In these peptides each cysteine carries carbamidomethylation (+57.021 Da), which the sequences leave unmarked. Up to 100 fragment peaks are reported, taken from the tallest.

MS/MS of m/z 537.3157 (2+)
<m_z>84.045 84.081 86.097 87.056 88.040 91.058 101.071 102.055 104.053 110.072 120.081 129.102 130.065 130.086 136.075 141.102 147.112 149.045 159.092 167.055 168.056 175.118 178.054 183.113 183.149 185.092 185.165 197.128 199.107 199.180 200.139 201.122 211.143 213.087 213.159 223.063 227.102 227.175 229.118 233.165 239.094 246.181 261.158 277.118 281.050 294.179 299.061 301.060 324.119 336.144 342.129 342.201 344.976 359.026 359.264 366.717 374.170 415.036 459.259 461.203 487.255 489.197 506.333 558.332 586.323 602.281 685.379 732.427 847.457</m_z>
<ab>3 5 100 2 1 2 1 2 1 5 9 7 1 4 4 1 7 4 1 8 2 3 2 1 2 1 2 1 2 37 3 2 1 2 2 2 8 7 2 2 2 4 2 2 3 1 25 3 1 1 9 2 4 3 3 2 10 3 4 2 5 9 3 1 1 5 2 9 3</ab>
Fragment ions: 147.112 [y1], 246.181 [y2], 359.264 [y3], 506.333 [y4], 732.427 [y6], 366.717 [y6 2+], 847.457 [y7], 227.175 [b2], 342.201 [b3], 129.102 [y1-H2O], 130.086 [y1-NH3], 199.180 [a2], 185.092 [DP-CO internal], 185.165 [IV-CO internal], 199.107 [PE-CO internal], 201.122 [ID-CO internal], 213.087 [DP internal], 213.159 [IV internal], 227.102 [PE internal], 229.118 [ID internal], 233.165 [FI-CO internal], 261.158 [FI internal], 277.118 [EF internal], 324.119 [DPE-H2O internal], 342.129 [DPE internal], 374.170 [PEF internal], 487.255 [PEFI internal], 489.197 [DPEF internal], 586.323 [PEFIV internal], 84.045 [immonium E-H2O], 84.081 [immonium K-NH3], 86.097 [immonium L/I], 88.040 [immonium D], 102.055 [immonium E], 120.081 [immonium F]
Proposed sequence: IIDPEFIVK
P(correct): 0.99
Elemental formula: C52H84N10O14
Monoisotopic mass: 1072.6168 Da
Mass error: -0.0 ppm
Intensity explained: 71%
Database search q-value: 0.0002

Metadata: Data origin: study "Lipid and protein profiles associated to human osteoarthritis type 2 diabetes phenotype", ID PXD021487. The origin of the sample is Homo sapiens. Sample conditions: material: cartilage tissue; clinical group: osteoarthritis; extract: tryptic peptide digest. Digestion enzyme: trypsin. These are HCD spectra acquired on Q Exactive.